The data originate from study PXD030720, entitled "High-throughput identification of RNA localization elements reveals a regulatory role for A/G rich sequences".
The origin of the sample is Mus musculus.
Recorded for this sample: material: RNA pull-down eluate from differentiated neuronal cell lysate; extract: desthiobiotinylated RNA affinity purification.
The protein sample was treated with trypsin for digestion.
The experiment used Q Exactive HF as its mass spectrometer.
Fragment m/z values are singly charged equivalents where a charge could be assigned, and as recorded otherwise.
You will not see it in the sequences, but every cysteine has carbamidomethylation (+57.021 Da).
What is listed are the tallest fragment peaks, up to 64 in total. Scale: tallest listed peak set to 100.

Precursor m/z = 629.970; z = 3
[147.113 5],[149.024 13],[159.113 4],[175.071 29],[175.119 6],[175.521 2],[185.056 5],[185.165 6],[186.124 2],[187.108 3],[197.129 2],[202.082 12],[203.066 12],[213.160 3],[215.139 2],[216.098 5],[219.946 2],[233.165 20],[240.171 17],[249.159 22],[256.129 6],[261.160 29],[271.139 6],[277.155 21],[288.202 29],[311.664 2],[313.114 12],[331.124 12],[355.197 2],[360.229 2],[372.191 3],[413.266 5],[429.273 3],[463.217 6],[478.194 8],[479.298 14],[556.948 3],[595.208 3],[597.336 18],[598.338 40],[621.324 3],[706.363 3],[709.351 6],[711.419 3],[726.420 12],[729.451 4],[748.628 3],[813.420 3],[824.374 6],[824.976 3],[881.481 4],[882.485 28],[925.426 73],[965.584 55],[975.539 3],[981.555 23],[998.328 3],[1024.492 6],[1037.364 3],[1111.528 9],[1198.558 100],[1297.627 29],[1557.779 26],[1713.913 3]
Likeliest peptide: DSQFLVSSVTDDDFGKK, 0.99
Monoisotopic mass: 1886.8898 Da | Intensity explained: 54% | Backbone bonds with an ion: 12 of 16 | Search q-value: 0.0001 | Species: Mus musculus | Order taken from the database: D1-S2, F14-K16
Peak identities: y1+ 147.11 | int VS-CO 159.11 | a2+ 175.07 | b2-H2O+ 185.06 | int LV-CO 185.17 | int GK 186.12 | int VS 187.11 | b2+ 203.07 | int LV 213.16 | int SQ 216.10 | int FL-CO 233.17 | int FL 261.16 | b3-H2O+ 313.11 | b3+ 331.12 | int FLV 360.23 | y8++ 463.22 | b4+ 478.19 | y4+ 479.30 | y6+ 709.35 | y7+ 824.37 | y8+ 925.43 | y9+ 1024.49 | y10+ 1111.53 | y11+ 1198.56 | y12+ 1297.63 | y14+ 1557.78